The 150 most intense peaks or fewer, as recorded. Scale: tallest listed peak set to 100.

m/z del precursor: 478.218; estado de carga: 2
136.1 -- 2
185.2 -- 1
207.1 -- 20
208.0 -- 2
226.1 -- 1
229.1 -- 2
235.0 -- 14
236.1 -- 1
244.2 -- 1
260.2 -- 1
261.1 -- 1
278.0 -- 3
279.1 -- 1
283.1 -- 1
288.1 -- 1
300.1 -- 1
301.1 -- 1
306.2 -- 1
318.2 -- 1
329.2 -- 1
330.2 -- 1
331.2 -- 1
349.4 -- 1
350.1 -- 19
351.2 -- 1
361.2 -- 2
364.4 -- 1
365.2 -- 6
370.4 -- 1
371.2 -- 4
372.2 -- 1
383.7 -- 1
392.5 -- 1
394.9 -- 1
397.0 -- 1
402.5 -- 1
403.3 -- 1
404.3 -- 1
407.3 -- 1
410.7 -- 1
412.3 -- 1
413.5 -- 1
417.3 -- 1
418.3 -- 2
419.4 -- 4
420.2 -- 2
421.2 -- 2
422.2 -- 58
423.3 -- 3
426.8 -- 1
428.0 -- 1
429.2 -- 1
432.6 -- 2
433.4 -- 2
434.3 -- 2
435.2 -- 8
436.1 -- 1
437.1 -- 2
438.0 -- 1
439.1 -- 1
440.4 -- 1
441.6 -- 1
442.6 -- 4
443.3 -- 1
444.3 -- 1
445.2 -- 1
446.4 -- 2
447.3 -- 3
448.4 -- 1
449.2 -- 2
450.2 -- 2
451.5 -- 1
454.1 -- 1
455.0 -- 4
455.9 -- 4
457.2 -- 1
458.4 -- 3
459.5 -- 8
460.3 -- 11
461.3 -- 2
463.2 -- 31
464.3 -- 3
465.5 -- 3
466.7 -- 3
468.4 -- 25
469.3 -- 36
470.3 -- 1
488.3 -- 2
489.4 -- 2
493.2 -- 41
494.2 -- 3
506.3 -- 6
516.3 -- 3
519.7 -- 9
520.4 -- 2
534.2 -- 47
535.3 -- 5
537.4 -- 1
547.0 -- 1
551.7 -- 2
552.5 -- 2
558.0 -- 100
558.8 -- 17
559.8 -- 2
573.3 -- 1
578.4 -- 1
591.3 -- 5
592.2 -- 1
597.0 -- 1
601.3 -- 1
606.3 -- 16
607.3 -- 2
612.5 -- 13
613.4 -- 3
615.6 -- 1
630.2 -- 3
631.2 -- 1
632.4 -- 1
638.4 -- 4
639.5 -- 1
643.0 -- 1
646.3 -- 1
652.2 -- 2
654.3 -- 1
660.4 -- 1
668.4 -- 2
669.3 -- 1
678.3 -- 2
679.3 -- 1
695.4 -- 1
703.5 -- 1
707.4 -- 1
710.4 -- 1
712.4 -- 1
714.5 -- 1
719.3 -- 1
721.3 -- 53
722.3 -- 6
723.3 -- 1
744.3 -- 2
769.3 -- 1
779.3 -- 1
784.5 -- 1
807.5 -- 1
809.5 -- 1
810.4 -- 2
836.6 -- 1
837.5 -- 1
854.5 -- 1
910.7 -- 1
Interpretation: AYDLAGSCR
Confidence in the match: 99%
Modified residues: none | Theoretical neutral mass: 954.4229 Da | Intensity explained: 54% | From protein: DNA topoisomerase 2-beta (TOP2B, Q02880) | Observed mass: 954.421 Da | Order taken from the database: A1-Y2, C8-R9
Labelled peaks:
mz,ion
278.0,y2
365.2,y3
422.2,y4
493.2,y5
606.3,y6
721.3,y7
235.0,b2
350.1,b3
463.2,b4
534.2,b5
591.3,b6
678.3,b7
516.3,b5-H2O
207.1,a2
435.2,a4
506.3,a5
469.3,prec-H2O^2
136.1,imm. Y
351.2,b3+i
423.3,y4+i
464.3,b4+i
494.2,y5+i
535.3,b5+i
592.2,b6+i
607.3,y6+i
679.3,b7+i
722.3,y7+i

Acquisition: The origin of the sample is Homo sapiens. The study asks how ERK1 and ERK2 regulate TOP2B during immediate early gene transcription. Recombinant deubiquitinated human TOP2B purified from HEK293 cells was phosphorylated in vitro by ERK1 or ERK2 forms, or given kinase storage buffer only, and the TOP2B gel band was analysed to map phosphorylation sites. Recorded for this sample: strain: HEK293 (protein source); material: recombinant deubiquitinated TOP2B protein, gel band; treatment: none (ERK storage buffer); method: nano C18 LC-MS/MS, LTQ-Orbitrap Velos Pro, CID top-10. Proteolytic enzyme: trypsin. The data were collected using CID fragmentation. Low-resolution MS/MS; allow 0.5 m/z on fragment masses.